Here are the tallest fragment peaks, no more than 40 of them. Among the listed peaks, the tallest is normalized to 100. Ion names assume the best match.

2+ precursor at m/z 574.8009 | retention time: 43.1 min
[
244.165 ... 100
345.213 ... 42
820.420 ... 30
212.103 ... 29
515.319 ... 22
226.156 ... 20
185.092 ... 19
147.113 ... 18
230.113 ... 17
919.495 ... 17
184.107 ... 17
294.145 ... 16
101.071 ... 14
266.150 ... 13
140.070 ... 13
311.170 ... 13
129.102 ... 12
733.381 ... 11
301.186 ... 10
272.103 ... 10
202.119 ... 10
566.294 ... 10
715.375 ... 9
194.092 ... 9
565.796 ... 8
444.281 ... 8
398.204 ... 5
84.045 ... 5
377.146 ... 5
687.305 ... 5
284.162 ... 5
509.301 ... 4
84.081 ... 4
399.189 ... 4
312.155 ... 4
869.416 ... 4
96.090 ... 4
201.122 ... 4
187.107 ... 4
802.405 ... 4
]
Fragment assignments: 147.113 y1 +K, 244.165 y2 +P, 345.213 y3 +T, 444.281 y4 +V, 515.319 y5 +A, 733.381 y6 +W[+31.9898], 820.420 y7 +S, 919.495 y8 +V, 230.113 b2 +QT, 129.102 y1-H2O, 226.156 y2-H2O, 715.375 y6-H2O, 802.405 y7-H2O, 212.103 b2-H2O, 311.170 b3-H2O, 312.155 b3-NH3, 398.204 b4-H2O, 399.189 b4-NH3, 687.305 b6-H2O, 101.071 a1, 202.119 a2, 301.186 a3, 565.796 prec-H2O 2+, 187.107 int. VS, 201.122 int. TV, 377.146 int. SW[+31.9898]A, 84.045 immonium Q-NH3, 84.081 immonium K-NH3, 566.294 prec-H2O 2+ iso1
Peptide call: QTVSW[+31.9898]AVTPK (probable)
PTMs: dioxidation on W5
Molecular formula: C51H81N13O17
Precursor mass error: -0.1 ppm
Explained intensity: 80%
Bonds covered: 8 of 9
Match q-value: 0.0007
Order not fixed by the main ion series: Q1-T2

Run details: The sample is from Homo sapiens. Protease: trypsin. For these measurements the instrument was Q Exactive HF.